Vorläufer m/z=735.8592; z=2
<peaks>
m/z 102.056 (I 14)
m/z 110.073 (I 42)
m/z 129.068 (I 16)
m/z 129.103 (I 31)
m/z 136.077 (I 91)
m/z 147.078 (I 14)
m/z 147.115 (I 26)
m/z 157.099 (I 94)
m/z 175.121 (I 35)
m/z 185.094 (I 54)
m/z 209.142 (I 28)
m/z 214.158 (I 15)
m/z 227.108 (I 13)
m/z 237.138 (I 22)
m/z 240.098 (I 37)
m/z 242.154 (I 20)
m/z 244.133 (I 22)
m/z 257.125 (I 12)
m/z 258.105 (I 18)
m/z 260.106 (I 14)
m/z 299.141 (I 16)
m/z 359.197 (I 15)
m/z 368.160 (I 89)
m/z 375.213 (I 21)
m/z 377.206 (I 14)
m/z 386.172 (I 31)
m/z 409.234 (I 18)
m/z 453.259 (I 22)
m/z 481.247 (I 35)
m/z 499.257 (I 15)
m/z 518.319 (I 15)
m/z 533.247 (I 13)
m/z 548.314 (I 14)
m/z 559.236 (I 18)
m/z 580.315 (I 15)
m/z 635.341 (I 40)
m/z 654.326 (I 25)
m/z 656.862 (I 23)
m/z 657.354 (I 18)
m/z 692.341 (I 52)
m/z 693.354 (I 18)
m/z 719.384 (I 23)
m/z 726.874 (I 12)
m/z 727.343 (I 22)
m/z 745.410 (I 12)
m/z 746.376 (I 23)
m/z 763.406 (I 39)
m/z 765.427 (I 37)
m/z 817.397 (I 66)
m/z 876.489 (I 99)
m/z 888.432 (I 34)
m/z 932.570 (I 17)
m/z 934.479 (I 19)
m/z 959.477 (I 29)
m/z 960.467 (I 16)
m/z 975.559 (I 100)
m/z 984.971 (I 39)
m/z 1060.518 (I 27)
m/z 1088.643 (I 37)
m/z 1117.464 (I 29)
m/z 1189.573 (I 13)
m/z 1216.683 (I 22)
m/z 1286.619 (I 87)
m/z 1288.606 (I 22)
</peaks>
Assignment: SPPETAAPVEDMAR
Reliability: very high, 99%
Competing matches: none close
PTMs: none
Intensity explained: 30%
Bond coverage: 9 of 13
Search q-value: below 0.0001
Observed mass: 1469.704 Da
Residues the ladder does not order: P8-D11, M12-A13
Fragment annotation:
<peaks>
m/z 102.056 (I 14) (immonium E)
m/z 110.073 (I 42) (unknown)
m/z 129.068 (I 16) (unknown)
m/z 129.103 (I 31) (unknown)
m/z 136.077 (I 91) (unknown)
m/z 147.078 (I 14) (unknown)
m/z 147.115 (I 26) (unknown)
m/z 157.099 (I 94) (a2)
m/z 175.121 (I 35) (y1)
m/z 185.094 (I 54) (b2)
m/z 209.142 (I 28) (unknown)
m/z 214.158 (I 15) (unknown)
m/z 227.108 (I 13) (unknown)
m/z 237.138 (I 22) (unknown)
m/z 240.098 (I 37) (unknown)
m/z 242.154 (I 20) (unknown)
m/z 244.133 (I 22) (TAA internal)
m/z 257.125 (I 12) (unknown)
m/z 258.105 (I 18) (unknown)
m/z 260.106 (I 14) (unknown)
m/z 299.141 (I 16) (unknown)
m/z 359.197 (I 15) (unknown)
m/z 368.160 (I 89) (unknown)
m/z 375.213 (I 21) (unknown)
m/z 377.206 (I 14) (y3)
m/z 386.172 (I 31) (unknown)
m/z 409.234 (I 18) (unknown)
m/z 453.259 (I 22) (unknown)
m/z 481.247 (I 35) (unknown)
m/z 499.257 (I 15) (unknown)
m/z 518.319 (I 15) (unknown)
m/z 533.247 (I 13) (unknown)
m/z 548.314 (I 14) (unknown)
m/z 559.236 (I 18) (unknown)
m/z 580.315 (I 15) (unknown)
m/z 635.341 (I 40) (unknown)
m/z 654.326 (I 25) (b7)
m/z 656.862 (I 23) (unknown)
m/z 657.354 (I 18) (unknown)
m/z 692.341 (I 52) (y13 2+)
m/z 693.354 (I 18) (unknown)
m/z 719.384 (I 23) (unknown)
m/z 726.874 (I 12) (unknown)
m/z 727.343 (I 22) (parent-NH3 2+)
m/z 745.410 (I 12) (unknown)
m/z 746.376 (I 23) (unknown)
m/z 763.406 (I 39) (unknown)
m/z 765.427 (I 37) (unknown)
m/z 817.397 (I 66) (y7)
m/z 876.489 (I 99) (unknown)
m/z 888.432 (I 34) (y8)
m/z 932.570 (I 17) (unknown)
m/z 934.479 (I 19) (unknown)
m/z 959.477 (I 29) (y9)
m/z 960.467 (I 16) (unknown)
m/z 975.559 (I 100) (unknown)
m/z 984.971 (I 39) (unknown)
m/z 1060.518 (I 27) (y10)
m/z 1088.643 (I 37) (unknown)
m/z 1117.464 (I 29) (unknown)
m/z 1189.573 (I 13) (y11)
m/z 1216.683 (I 22) (unknown)
m/z 1286.619 (I 87) (y12)
m/z 1288.606 (I 22) (unknown)
</peaks>

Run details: Sample origin: Homo sapiens. Recorded for this sample: strain: HK-2; material: cells. The proteins were cleaved with trypsin. MS2 spectra: HCD, acquired on Q Exactive.